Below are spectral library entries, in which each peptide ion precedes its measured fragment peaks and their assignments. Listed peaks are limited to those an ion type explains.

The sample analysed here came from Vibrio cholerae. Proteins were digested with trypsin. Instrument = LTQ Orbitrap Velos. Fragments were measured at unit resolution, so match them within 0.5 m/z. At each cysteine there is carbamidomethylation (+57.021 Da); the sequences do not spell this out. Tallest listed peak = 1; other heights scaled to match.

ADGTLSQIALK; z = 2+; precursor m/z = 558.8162
	pk 260.1 0.09 y2
	pk 327.0 0.08 b4-H2O
	pk 331.2 0.11 y3
	pk 345.0 0.08 b4
	pk 440.1 0.12 b5-H2O
	pk 441.0 0.02 b5-H2O iso1
	pk 444.3 0.08 y4
	pk 445.2 0.03 y4 iso1
	pk 458.2 0.13 b5
	pk 459.2 0.03 b5 iso1
	pk 465.8 0.13 y9²⁺
	pk 527.2 0.10 b6-H2O
	pk 549.7 1.00 prec-H2O²⁺
	pk 572.3 0.09 y5
	pk 573.3 0.03 y5 iso1
	pk 641.3 0.03 y6-H2O
	pk 659.3 0.48 y6
	pk 660.3 0.14 y6 iso1
	pk 768.3 0.05 b8-H2O
	pk 772.4 0.33 y7
	pk 773.4 0.13 y7 iso1
	pk 786.3 0.06 b8
	pk 787.2 0.03 b8 iso1
	pk 839.4 0.09 b9-H2O
	pk 840.5 0.03 b9-H2O iso1
	pk 857.4 0.10 b9
	pk 858.3 0.03 b9 iso1
	pk 873.4 0.03 y8
	pk 930.5 0.13 y9
	pk 931.6 0.04 y9 iso1
	pk 952.5 0.11 b10-H2O
	pk 970.4 0.12 b10
	pk 971.5 0.04 b10 iso1
Est. probability: 0.99

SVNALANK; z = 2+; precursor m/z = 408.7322
	pk 159.1 0.31 a2
	pk 187.1 0.31 b2
	pk 261.1 0.04 y2
	pk 301.1 0.04 b3
	pk 332.1 0.10 y3
	pk 372.1 0.08 b4
	pk 373.1 0.02 b4 iso1
	pk 399.9 0.39 prec-H2O²⁺
	pk 445.2 0.09 y4
	pk 446.2 0.02 y4 iso1
	pk 467.2 0.04 b5-H2O
	pk 485.2 0.09 b5
	pk 486.3 0.03 b5 iso1
	pk 516.3 0.09 y5
	pk 517.4 0.02 y5 iso1
	pk 538.3 0.02 b6-H2O
	pk 630.3 1.00 y6
	pk 631.3 0.27 y6 iso1
Est. probability: 0.99

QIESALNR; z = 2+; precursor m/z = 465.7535
	pk 289.1 0.04 y2
	pk 354.1 0.02 b3-NH3
	pk 402.1 0.07 y3
	pk 403.2 0.01 y3 iso1
	pk 456.7 1.00 prec-H2O²⁺
	pk 473.3 0.03 y4
	pk 512.2 0.03 b5-NH3
	pk 560.2 0.06 y5
	pk 625.3 0.04 b6-NH3
	pk 689.3 0.03 y6
Est. probability: 0.98